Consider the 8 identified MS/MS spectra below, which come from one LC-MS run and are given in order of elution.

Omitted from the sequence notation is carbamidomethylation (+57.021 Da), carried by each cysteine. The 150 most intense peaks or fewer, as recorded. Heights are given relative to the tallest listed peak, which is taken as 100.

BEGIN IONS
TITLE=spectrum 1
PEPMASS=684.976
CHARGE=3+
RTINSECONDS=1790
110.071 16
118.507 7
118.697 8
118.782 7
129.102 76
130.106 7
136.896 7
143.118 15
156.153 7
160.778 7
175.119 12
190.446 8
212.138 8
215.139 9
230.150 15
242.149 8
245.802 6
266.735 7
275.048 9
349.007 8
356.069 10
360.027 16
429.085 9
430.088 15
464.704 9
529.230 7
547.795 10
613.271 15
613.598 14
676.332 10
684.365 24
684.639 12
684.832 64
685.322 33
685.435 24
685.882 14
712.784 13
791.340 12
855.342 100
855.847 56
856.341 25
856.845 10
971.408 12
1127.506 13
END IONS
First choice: ITKPGMHDDEHDDEGLSR via the M+1 peak
Posterior probability: 90%
Modified residues: none | Bond coverage: 8 of 17 | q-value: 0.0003 | Order taken from the database: I1-T2, P4-M6, H7-D9, D13-S17
Identified fragments:
175.119: y(1)
676.332: y(6)
791.340: y(7)
464.704: y(8)^2
529.230: y(9)^2
712.784: y(12)^2
855.342: y(15)^2
215.139: b(2)
684.639: parent^3
110.071: imm H
855.847: y(15)^2 M+1
856.341: y(15)^2 M+2
856.845: y(15)^2 M+3

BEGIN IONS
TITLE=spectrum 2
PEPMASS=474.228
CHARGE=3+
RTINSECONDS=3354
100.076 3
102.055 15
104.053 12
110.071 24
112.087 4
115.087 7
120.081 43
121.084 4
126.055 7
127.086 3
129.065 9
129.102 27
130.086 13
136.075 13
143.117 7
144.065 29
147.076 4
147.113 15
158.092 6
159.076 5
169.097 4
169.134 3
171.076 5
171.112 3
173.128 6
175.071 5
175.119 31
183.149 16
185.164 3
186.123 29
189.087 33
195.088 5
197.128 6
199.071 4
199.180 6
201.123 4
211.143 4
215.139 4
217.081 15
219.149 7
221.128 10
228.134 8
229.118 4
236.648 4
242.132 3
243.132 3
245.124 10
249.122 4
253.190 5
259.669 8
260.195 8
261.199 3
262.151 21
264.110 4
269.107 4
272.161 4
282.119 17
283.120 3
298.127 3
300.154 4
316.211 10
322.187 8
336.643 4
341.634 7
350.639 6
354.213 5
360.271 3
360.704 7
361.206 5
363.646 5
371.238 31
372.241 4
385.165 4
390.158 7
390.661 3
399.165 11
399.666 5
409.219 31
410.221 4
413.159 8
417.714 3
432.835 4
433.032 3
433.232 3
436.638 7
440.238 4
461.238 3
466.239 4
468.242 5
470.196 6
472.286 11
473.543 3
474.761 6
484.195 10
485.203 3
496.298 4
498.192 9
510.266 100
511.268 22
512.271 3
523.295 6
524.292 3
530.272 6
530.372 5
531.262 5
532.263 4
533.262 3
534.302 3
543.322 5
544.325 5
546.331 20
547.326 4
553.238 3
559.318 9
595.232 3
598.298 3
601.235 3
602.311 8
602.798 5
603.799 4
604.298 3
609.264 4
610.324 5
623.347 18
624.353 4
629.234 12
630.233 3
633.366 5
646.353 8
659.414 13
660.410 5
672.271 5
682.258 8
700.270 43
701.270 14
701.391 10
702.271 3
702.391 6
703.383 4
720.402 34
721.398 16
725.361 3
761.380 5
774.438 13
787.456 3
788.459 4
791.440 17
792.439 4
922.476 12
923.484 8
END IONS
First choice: DTSGHMAPITFSR via the M+1 peak
Posterior probability: 99%
Modified residues: none | Bond coverage: 10 of 12 | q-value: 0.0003 | Order taken from the database: D1-T2, S3-G4
Identified fragments:
175.119: y(1)
262.151: y(2)
409.219: y(3)
510.266: y(4)
623.347: y(5)
720.402: y(6)
360.704: y(6)^2
791.440: y(7)
922.476: y(8)
530.272: y(9)^2
217.081: b(2)
498.192: b(5)
629.234: b(6)
700.270: b(7)
350.639: b(7)^2
399.165: b(8)^2
158.092: y(1)-NH3
245.124: y(2)-NH3
703.383: y(6)-NH3
199.071: b(2)-H2O
682.258: b(7)-H2O
341.634: b(7)-H2O^2
390.158: b(8)-H2O^2
189.087: a(2)
470.196: a(5)
601.235: a(6)
672.271: a(7)
169.097: internal AP
183.149: internal PI-CO
195.088: internal GH
197.128: internal IT-H2O
211.143: internal PI
215.139: internal IT
221.128: internal TF-CO
249.122: internal TF
264.110: internal SGH-H2O
269.107: internal HM
282.119: internal SGH
413.159: internal SGHM
104.053: imm M
110.071: imm H
112.087: imm R-NH3
120.081: imm F
121.084: imm F M+1
283.120: internal SGH M+1
361.206: y(6)^2 M+1
390.661: b(8)-H2O^2 M+1
399.666: b(8)^2 M+1
410.221: y(3) M+1
511.268: y(4) M+1
512.271: y(4) M+2
624.353: y(5) M+1
630.233: b(6) M+1
701.270: b(7) M+1
702.271: b(7) M+2
792.439: y(7) M+1
923.484: y(8) M+1

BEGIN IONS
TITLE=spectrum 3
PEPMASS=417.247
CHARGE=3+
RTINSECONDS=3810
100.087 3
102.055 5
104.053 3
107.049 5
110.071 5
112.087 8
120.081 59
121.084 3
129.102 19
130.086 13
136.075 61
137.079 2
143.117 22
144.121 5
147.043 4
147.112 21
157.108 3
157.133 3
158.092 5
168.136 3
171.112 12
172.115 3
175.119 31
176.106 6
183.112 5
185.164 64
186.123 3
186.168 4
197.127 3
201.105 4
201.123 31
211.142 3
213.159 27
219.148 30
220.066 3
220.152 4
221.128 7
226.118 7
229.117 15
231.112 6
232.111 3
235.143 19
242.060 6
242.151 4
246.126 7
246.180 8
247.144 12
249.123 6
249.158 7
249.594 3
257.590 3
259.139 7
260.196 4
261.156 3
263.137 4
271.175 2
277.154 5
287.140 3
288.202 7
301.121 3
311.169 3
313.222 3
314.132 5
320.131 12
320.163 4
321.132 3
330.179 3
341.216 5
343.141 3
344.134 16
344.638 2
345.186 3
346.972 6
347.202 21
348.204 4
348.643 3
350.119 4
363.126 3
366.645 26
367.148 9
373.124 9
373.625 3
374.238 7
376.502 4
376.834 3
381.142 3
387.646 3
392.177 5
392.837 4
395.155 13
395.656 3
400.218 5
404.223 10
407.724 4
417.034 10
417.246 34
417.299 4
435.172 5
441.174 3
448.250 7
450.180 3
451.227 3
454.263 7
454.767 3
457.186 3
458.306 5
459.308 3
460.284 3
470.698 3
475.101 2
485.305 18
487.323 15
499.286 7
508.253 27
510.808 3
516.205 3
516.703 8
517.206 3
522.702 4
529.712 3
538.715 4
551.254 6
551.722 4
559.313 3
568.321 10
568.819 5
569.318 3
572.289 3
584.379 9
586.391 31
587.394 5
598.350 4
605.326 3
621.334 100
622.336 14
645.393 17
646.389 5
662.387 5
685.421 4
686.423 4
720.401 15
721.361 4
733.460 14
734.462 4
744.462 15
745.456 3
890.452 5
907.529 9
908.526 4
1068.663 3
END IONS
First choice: IDLYVGKDVVK via the M+1 peak
Posterior probability: 95%
Modified residues: none | Bond coverage: 8 of 10 | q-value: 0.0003 | Protein match: 4-hydroxy-3-methylbut-2-en-1-yl diphosphate synthase (ferredoxin), chloroplastic (AXG93_4874s1380, A0A176WGN2) | Order taken from the database: G6-K7, D8-V9
Identified fragments:
147.112: y(1)
246.180: y(2)
460.284: y(4)
645.393: y(6)
744.462: y(7)
907.529: y(8)
454.263: y(8)^2
510.808: y(9)^2
568.321: y(10)^2
229.117: b(2)
129.102: y(1)-H2O
130.086: y(1)-NH3
559.313: y(10)-H2O^2
201.123: a(2)
136.075: imm Y
137.079: imm Y M+1
454.767: y(8)^2 M+1
568.819: y(10)^2 M+1
569.318: y(10)^2 M+2
908.526: y(8) M+1

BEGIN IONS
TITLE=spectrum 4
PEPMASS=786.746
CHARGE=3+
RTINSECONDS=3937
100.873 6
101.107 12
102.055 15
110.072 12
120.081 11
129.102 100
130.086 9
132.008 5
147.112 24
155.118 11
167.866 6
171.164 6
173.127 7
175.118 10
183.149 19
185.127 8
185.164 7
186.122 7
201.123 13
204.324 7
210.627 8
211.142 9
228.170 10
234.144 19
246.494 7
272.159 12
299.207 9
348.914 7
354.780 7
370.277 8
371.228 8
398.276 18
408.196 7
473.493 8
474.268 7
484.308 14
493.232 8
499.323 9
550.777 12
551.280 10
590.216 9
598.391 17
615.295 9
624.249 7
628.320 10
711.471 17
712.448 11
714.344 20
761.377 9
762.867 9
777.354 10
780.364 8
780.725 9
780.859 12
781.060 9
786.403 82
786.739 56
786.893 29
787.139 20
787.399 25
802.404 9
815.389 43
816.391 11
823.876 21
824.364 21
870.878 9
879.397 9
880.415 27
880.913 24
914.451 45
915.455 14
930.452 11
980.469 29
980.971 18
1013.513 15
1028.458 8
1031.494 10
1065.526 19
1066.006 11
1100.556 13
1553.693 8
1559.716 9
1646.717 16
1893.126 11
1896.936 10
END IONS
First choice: KVAVTVLSGSADESVVTHDDISK via the M+1 peak
Posterior probability: 99%
Modified residues: none | Bond coverage: 15 of 22 | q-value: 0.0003 | Protein match: Glycosyltransferase (AXG93_4510s1110, A0A176WDY9) | Order taken from the database: K1-V2, G9-D12, H18-I21
Identified fragments:
147.112: y(1)
234.144: y(2)
714.344: y(6)
815.389: y(7)
408.196: y(7)^2
914.451: y(8)
1013.513: y(9)
1100.556: y(10)
550.777: y(10)^2
615.295: y(11)^2
1559.716: y(15)
780.364: y(15)^2
823.876: y(16)^2
880.415: y(17)^2
980.469: y(19)^2
1065.526: y(21)^2
228.170: b(2)
299.207: b(3)
398.276: b(4)
499.323: b(5)
598.391: b(6)
711.471: b(7)
129.102: y(1)-H2O
130.086: y(1)-NH3
211.142: b(2)-NH3
101.107: a(1)
780.725: parent-NH3^3
173.127: internal VT-CO
201.123: internal VT
272.159: internal AVT
371.228: internal VAVT
102.055: imm E
110.072: imm H
551.280: y(10)^2 M+1
781.060: parent-NH3^3 M+1
816.391: y(7) M+1
880.913: y(17)^2 M+1
915.455: y(8) M+1
980.971: y(19)^2 M+1

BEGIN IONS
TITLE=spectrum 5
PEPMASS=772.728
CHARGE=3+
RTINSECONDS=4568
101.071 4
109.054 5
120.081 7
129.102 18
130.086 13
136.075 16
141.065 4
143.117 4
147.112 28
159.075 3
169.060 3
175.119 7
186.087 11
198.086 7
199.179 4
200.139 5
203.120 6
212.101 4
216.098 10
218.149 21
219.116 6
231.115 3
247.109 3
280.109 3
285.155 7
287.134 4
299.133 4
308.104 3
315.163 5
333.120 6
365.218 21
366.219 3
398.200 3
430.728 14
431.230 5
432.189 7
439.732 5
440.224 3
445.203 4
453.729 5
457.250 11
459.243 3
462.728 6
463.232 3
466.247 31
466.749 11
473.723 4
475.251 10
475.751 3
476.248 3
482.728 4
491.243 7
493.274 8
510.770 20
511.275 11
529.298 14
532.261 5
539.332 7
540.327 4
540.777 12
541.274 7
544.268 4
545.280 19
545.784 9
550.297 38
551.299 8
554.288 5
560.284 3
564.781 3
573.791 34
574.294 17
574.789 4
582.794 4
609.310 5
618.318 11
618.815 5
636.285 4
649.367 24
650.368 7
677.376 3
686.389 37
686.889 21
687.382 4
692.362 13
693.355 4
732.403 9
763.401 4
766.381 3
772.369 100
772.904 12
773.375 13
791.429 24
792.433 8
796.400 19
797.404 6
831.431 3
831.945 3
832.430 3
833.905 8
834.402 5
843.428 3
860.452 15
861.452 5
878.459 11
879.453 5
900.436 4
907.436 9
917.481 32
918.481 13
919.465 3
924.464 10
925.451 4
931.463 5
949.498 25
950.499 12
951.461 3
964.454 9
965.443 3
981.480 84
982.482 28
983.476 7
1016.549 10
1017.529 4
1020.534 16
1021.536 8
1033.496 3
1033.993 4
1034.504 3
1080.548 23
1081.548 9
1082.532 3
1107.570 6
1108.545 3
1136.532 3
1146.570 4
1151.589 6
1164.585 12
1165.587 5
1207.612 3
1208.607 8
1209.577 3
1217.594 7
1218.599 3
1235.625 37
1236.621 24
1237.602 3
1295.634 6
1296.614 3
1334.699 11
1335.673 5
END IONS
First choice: KGETIYVSAASGAVGQM(ox)VGQFAK via the M+1 peak
Posterior probability: 99%
Modified residues: oxidation on M17 | Bond coverage: 19 of 22 | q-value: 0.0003 | Order taken from the database: K1-E3, T4-I5
Identified fragments:
147.112: y(1)
218.149: y(2)
365.218: y(3)
493.274: y(4)
550.297: y(5)
649.367: y(6)
796.400: y(7)
924.464: y(8)
462.728: y(8)^2
981.480: y(9)
491.243: y(9)^2
1080.548: y(10)
540.777: y(10)^2
1151.589: y(11)
1208.607: y(12)
1295.634: y(13)
315.163: b(3)
529.298: b(5)
692.362: b(6)
791.429: b(7)
878.459: b(8)
439.732: b(8)^2
949.498: b(9)
475.251: b(9)^2
1020.534: b(10)
510.770: b(10)^2
1107.570: b(11)
554.288: b(11)^2
1164.585: b(12)
582.794: b(12)^2
1235.625: b(13)
618.318: b(13)^2
1334.699: b(14)
833.905: b(17)^2
129.102: y(1)-H2O
130.086: y(1)-NH3
200.139: y(2)-H2O
732.403: y(7)-CH4SO
907.436: y(8)-NH3
917.481: y(9)-CH4SO
964.454: y(9)-NH3
459.243: y(9)-CH4SO^2
482.728: y(9)-NH3^2
1016.549: y(10)-CH4SO
532.261: y(10)-NH3^2
398.200: b(4)-H2O
860.452: b(8)-H2O
430.728: b(8)-H2O^2
466.247: b(9)-H2O^2
545.280: b(11)-H2O^2
1146.570: b(12)-H2O
573.791: b(12)-H2O^2
609.310: b(13)-H2O^2
766.381: parent-H2O^3
141.065: internal SA-H2O
159.075: internal SA
186.087: internal GQ
198.086: internal ASG-H2O
216.098: internal ASG
219.116: internal M(ox)V-CO
247.109: internal M(ox)V
285.155: internal VGQ
287.134: internal AASG
333.120: internal GQM(ox)
432.189: internal VGQM(ox)
101.071: imm Q
120.081: imm F
136.075: imm Y
366.219: y(3) M+1
431.230: b(8)-H2O^2 M+1
463.232: y(8)^2 M+1
466.749: b(9)-H2O^2 M+1
475.751: b(9)^2 M+1
511.275: b(10)^2 M+1
541.274: y(10)^2 M+1
545.784: b(11)-H2O^2 M+1
551.299: y(5) M+1
574.294: b(12)-H2O^2 M+1
618.815: b(13)^2 M+1
650.368: y(6) M+1
792.433: b(7) M+1
797.404: y(7) M+1
834.402: b(17)^2 M+1
861.452: b(8)-H2O M+1
918.481: y(9)-CH4SO M+1
950.499: b(9) M+1
982.482: y(9) M+1
983.476: y(9) M+2
1021.536: b(10) M+1
1081.548: y(10) M+1
1165.587: b(12) M+1
1236.621: b(13) M+1

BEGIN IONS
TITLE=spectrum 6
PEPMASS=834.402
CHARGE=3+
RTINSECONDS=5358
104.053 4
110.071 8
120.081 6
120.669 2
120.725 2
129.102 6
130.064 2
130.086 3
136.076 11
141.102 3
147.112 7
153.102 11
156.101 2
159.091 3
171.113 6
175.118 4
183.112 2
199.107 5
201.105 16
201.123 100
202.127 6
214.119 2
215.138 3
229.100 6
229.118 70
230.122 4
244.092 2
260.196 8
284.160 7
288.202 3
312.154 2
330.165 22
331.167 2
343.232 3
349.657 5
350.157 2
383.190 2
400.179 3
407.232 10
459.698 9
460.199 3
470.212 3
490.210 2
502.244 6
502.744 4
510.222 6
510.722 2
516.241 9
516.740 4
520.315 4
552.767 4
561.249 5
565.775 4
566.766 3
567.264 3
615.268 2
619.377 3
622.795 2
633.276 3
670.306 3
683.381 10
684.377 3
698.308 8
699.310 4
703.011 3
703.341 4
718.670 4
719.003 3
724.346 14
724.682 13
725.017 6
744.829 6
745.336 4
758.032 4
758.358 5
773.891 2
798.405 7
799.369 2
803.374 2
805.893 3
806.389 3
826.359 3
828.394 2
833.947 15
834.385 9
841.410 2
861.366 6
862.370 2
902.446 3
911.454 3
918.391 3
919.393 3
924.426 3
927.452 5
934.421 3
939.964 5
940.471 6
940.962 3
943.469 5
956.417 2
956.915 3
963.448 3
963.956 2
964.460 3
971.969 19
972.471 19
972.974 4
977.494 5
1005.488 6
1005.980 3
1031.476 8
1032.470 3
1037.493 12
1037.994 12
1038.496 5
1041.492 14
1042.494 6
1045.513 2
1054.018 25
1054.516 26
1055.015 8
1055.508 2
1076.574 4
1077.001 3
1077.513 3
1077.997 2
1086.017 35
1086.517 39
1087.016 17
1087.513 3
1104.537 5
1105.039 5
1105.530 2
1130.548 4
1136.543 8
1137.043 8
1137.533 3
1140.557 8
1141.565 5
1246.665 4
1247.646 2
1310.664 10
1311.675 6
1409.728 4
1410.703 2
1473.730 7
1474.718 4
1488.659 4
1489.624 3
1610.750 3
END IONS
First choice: DITPMGGFAHYGIVNEDYLM(ox)IK via the M+1 peak
Posterior probability: 99%
Modified residues: oxidation on M20 | Bond coverage: 18 of 21 | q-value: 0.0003 | Protein match: Ribosomal protein L3 (AXG93_461s1200, A0A176VDP4) | Order taken from the database: D1-I2, G7-F8, G12-I13
Identified fragments:
147.112: y(1)
260.196: y(2)
407.232: y(3)
520.315: y(4)
683.381: y(5)
798.405: y(6)
927.452: y(7)
1041.492: y(8)
1140.557: y(9)
1310.664: y(11)
1473.730: y(12)
805.893: y(13)^2
841.410: y(14)^2
943.469: y(16)^2
971.969: y(17)^2
1037.493: y(18)^2
1086.017: y(19)^2
724.346: y(19)^3
1136.543: y(20)^2
758.032: y(20)^3
229.118: b(2)
330.165: b(3)
129.102: y(1)-H2O
130.086: y(1)-NH3
343.232: y(3)-CH4SO
619.377: y(5)-CH4SO
977.494: y(8)-CH4SO
1246.665: y(11)-CH4SO
1409.728: y(12)-CH4SO
963.448: y(17)-NH3^2
1005.488: y(18)-CH4SO^2
1054.018: y(19)-CH4SO^2
1104.537: y(20)-CH4SO^2
312.154: b(3)-H2O
615.268: b(12)-H2O^2
201.123: a(2)
828.394: parent-NH3^3
171.113: internal GI
199.107: internal TP
201.105: internal PM-CO
214.119: internal VN
215.138: internal IT
229.100: internal PM
244.092: internal NE
490.210: internal PMGGF
561.249: internal PMGGFA
104.053: imm M
110.071: imm H
120.081: imm F
136.076: imm Y
202.127: a(2) M+1
230.122: b(2) M+1
331.167: b(3) M+1
724.682: y(19)^3 M+1
725.017: y(19)^3 M+2
806.389: y(13)^2 M+1
963.956: y(17)-NH3^2 M+1
964.460: y(17)-NH3^2 M+2
972.471: y(17)^2 M+1
972.974: y(17)^2 M+2
1037.994: y(18)^2 M+1
1038.496: y(18)^2 M+2
1042.494: y(8) M+1
1054.516: y(19)-CH4SO^2 M+1
1055.015: y(19)-CH4SO^2 M+2
1055.508: y(19)-CH4SO^2 M+3
1086.517: y(19)^2 M+1
1087.016: y(19)^2 M+2
1087.513: y(19)^2 M+3
1105.039: y(20)-CH4SO^2 M+1
1137.043: y(20)^2 M+1
1141.565: y(9) M+1
1311.675: y(11) M+1

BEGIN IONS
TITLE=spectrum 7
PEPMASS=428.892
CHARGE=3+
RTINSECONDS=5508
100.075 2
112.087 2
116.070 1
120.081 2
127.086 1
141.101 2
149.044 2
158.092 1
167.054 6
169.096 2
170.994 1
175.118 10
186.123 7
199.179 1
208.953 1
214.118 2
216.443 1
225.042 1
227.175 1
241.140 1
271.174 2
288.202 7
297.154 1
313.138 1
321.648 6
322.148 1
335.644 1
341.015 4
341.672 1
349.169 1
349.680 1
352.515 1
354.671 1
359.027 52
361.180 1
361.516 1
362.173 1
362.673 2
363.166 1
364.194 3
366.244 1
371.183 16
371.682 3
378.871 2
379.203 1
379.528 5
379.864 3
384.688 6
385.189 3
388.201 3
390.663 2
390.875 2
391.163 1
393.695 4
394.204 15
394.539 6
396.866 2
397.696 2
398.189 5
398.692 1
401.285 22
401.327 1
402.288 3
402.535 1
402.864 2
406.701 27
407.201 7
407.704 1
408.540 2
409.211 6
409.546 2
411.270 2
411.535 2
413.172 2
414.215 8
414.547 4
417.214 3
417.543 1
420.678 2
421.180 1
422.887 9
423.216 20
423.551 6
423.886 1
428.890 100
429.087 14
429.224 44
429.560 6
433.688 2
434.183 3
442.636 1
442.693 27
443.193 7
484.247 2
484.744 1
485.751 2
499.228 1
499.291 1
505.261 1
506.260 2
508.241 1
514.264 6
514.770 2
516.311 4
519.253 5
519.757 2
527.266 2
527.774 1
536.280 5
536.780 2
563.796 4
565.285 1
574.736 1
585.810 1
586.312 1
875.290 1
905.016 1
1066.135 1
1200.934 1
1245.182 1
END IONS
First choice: NVTLGFVDLLR plus a calcium ion in place of two protons (+37.947 Da), site not determined
Posterior probability: 90%
Identified fragments:
175.118: y(1)
288.202: y(2)
401.285: y(3)
485.751: y(8)^2
536.280: y(9)^2
585.810: y(10)^2
390.875: y(10)^3
214.118: b(2)
158.092: y(1)-NH3
271.174: y(2)-NH3
527.266: y(9)-H2O^2
297.154: b(3)-H2O
186.123: a(2)
422.887: parent-H2O^3
423.216: parent-NH3^3
428.890: parent^3
112.087: imm R-NH3
120.081: imm F
402.288: y(3) M+1
423.551: parent-NH3^3 M+1
423.886: parent-NH3^3 M+2
429.224: parent^3 M+1
429.560: parent^3 M+2
536.780: y(9)^2 M+1
586.312: y(10)^2 M+1

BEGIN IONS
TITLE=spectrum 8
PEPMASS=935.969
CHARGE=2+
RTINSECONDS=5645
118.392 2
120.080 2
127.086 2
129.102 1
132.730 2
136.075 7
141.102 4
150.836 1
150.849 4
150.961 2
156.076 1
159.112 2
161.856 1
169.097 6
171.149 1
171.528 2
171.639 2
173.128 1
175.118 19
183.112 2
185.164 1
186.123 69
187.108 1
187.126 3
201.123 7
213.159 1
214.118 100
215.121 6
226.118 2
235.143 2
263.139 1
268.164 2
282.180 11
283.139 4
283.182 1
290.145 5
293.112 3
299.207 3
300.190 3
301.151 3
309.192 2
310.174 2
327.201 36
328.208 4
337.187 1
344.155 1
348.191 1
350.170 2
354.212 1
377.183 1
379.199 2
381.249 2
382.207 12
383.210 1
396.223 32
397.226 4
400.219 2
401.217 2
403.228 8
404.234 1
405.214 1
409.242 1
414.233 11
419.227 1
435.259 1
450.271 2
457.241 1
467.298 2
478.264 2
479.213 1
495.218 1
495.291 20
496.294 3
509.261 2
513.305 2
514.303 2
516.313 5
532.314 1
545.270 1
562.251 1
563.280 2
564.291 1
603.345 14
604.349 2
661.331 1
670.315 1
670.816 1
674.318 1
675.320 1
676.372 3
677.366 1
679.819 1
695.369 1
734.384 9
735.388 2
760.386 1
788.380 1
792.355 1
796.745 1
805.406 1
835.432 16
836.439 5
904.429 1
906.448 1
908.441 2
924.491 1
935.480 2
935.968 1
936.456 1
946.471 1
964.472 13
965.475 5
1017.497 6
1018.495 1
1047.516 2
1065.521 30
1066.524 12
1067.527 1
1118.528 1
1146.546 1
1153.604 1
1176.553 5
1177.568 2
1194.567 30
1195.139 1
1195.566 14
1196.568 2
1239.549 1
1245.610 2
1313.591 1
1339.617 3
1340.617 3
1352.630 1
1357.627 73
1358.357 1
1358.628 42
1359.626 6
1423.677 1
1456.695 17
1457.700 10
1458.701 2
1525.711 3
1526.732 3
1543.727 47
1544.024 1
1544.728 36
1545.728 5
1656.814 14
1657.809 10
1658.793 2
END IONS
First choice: NVISVYETETMSLLDR via the M+1 peak
Posterior probability: 99%
Modified residues: none | Bond coverage: 14 of 15 | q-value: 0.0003 | Protein match: Eukaryotic translation initiation factor 3 subunit B (AXG93_2646s1190, A0A176W7B0) | Order taken from the database: N1-V2
Identified fragments:
175.118: y(1)
290.145: y(2)
403.228: y(3)
516.313: y(4)
603.345: y(5)
734.384: y(6)
835.432: y(7)
964.472: y(8)
1065.521: y(9)
1194.567: y(10)
1357.627: y(11)
1456.695: y(12)
1543.727: y(13)
1656.814: y(14)
214.118: b(2)
327.201: b(3)
414.233: b(4)
513.305: b(5)
805.406: b(7)
906.448: b(8)
946.471: y(8)-H2O
1047.516: y(9)-H2O
1176.553: y(10)-H2O
1339.617: y(11)-H2O
670.315: y(11)-H2O^2
1525.711: y(13)-H2O
309.192: b(3)-H2O
310.174: b(3)-NH3
396.223: b(4)-H2O
495.291: b(5)-H2O
788.380: b(7)-NH3
1118.528: b(10)-H2O
186.123: a(2)
299.207: a(3)
159.112: internal SV-CO
169.097: internal SV-H2O
173.128: internal IS-CO
183.112: internal IS-H2O
185.164: internal VI-CO
187.108: internal SV
201.123: internal IS
213.159: internal VI
235.143: internal VY-CO
263.139: internal VY
282.180: internal VIS-H2O
293.112: internal YE
300.190: internal VIS
350.170: internal SVY
479.213: internal SVYE
136.075: imm Y
187.126: a(2) M+1
215.121: b(2) M+1
283.182: internal VIS-H2O M+1
328.208: b(3) M+1
397.226: b(4)-H2O M+1
404.234: y(3) M+1
496.294: b(5)-H2O M+1
604.349: y(5) M+1
670.816: y(11)-H2O^2 M+1
735.388: y(6) M+1
836.439: y(7) M+1
965.475: y(8) M+1
1066.524: y(9) M+1
1067.527: y(9) M+2
1195.566: y(10) M+1
1196.568: y(10) M+2
1340.617: y(11)-H2O M+1
1358.628: y(11) M+1
1359.626: y(11) M+2
1457.700: y(12) M+1
1458.701: y(12) M+2
1544.728: y(13) M+1
1545.728: y(13) M+2
1657.809: y(14) M+1

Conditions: Taxon: Marchantia polymorpha. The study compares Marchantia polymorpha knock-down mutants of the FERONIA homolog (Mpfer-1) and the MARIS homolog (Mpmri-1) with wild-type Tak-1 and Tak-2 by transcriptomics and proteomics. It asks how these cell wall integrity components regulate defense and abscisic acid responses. Peptides were produced with trypsin as the protease. Measured on Q Exactive Plus (HCD).